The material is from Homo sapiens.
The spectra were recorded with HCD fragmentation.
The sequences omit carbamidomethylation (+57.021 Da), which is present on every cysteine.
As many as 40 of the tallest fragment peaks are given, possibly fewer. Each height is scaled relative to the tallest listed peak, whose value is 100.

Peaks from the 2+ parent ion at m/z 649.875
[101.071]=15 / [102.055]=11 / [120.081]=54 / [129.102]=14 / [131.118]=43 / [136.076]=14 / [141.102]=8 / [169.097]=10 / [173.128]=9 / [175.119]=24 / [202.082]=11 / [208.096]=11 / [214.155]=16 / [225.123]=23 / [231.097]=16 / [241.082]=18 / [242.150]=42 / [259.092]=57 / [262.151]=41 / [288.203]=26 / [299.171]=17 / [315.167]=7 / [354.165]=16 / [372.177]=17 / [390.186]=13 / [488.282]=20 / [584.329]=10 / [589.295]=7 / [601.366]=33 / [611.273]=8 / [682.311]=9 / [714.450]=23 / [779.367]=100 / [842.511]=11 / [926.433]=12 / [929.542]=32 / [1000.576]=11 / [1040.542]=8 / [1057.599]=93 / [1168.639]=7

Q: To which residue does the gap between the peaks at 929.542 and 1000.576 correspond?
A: Measured gap 71.034 versus residue mass 71.037: a match to alanine (A).

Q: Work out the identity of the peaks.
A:
  175.119 y1
  288.203 y2
  488.282 y4
  601.366 y5
  714.450 y6
  842.511 y7
  929.542 y8
  1000.576 y9
  1057.599 y10
  242.150 b2
  299.171 b3
  1168.639 y11-NH3
  225.123 b2-NH3
  214.155 a2
  101.071 imm(Q)
  102.055 imm(E)

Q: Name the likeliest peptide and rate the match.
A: LQGASQIIAEIR
ID confidence: confident

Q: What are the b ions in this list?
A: b2 and b3.

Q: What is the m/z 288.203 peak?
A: m/z 288.203, ion y2, the last 2 residues (IR), charge 1+.

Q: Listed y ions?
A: y1, y2, y4, y5, y6, y7, y8, y9 and y10.

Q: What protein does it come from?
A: Dynamin-1-like protein (DNM1L, O00429), residues 720 to 731.